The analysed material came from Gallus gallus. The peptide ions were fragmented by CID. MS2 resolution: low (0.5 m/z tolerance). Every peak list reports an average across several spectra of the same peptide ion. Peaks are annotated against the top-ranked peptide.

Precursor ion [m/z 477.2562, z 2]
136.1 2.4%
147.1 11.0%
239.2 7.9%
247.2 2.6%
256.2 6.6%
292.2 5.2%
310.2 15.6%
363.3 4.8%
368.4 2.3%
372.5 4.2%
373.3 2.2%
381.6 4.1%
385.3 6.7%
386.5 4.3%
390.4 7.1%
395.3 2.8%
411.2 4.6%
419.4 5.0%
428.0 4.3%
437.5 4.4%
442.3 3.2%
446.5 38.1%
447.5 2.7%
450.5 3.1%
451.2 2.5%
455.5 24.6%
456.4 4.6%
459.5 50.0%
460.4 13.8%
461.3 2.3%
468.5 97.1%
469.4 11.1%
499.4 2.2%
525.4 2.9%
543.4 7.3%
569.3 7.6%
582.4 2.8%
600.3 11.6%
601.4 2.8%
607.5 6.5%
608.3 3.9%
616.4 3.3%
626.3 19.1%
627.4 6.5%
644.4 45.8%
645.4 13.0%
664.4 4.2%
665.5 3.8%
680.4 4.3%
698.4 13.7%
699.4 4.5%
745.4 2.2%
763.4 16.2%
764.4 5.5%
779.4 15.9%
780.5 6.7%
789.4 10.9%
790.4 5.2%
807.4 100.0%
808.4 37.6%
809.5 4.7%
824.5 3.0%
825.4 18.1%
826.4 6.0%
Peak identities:
- y1, 147.1
- y2, 310.2
- y3, 411.2
- y5, 569.3
- y6, 698.4
- b2, 256.2
- b3, 385.3
- b4, 442.3
- b5, 543.4
- b6, 644.4
- b7, 807.4
- y2-H2O, 292.2
- y6-H2O, 680.4
- b2-NH3, 239.2
- b5-H2O, 525.4
- b6-H2O, 626.3
- b7-H2O, 789.4
- a6, 616.4
- a7, 779.4
- p-H2O 2+, 468.5
- Imm-Y, 136.1
- b6 isotope, 645.4
- y6 isotope, 699.4
- b7 isotope, 808.4
Assignment: VREGTTYK, 99%
Modified residues: none | Matched intensity: 59% | Cleavages seen: 6 of 7 | Source protein: Ovotransferrin (P02789) | Residues: 666-673